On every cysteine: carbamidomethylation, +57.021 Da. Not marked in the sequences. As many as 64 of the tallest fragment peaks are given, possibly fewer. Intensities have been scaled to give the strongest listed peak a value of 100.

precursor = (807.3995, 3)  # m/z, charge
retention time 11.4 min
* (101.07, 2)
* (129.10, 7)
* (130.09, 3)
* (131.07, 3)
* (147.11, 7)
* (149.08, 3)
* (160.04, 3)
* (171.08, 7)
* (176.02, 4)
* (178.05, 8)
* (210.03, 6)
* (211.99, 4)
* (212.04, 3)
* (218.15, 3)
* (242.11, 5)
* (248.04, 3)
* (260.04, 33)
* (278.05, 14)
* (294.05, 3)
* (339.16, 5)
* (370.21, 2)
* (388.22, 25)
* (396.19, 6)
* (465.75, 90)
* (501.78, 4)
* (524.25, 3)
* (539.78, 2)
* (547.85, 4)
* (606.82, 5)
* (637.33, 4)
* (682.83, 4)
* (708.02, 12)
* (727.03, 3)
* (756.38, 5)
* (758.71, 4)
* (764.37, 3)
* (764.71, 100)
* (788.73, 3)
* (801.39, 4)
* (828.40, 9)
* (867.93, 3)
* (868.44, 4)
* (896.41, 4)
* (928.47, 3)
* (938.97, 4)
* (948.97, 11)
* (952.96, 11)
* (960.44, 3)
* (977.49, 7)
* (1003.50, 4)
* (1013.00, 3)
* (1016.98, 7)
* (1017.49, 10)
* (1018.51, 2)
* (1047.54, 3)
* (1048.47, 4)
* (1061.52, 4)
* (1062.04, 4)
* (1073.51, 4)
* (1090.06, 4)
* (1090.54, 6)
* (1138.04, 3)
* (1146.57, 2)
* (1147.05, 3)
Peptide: GSPGPAGP[Oxidation]KGSP[Oxidation]GEAGRP[Oxidation]GEAGLP[Oxidation]GAK
Confidence: likely, 75%
Measured neutral mass: 2419.177 Da
Marked peaks:
- 129.10: y1-H2O
- 130.09: y1-NH3
- 147.11: y1
- 218.15: y2
- 242.11: b3
- 339.16: int. SPGP
- 370.21: y4-H2O
- 388.22: y4
- 396.19: b5
- 524.25: b7
- 606.82: y13(2+)
- 727.03: y24(3+)
- 756.38: y16(2+)
- 801.39: parent-H2O(3+)
- 828.40: y18(2+)
- 896.41: b20(2+)
- 928.47: y10
- 948.97: y20(2+)
- 960.44: b22(2+)
- 977.49: y21(2+)
- 1013.00: y22(2+)
- 1016.98: b23(2+)
- 1061.52: y23(2+)
- 1073.51: b24(2+)

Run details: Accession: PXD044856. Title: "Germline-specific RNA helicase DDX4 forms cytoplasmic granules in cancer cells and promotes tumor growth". The sample originates from Homo sapiens. Conditions of this sample: treatment: anti-DDX4 immunoprecipitation; extract: immunoprecipitate. The digesting enzyme was trypsin. Measured on LTQ Orbitrap Elite (HCD).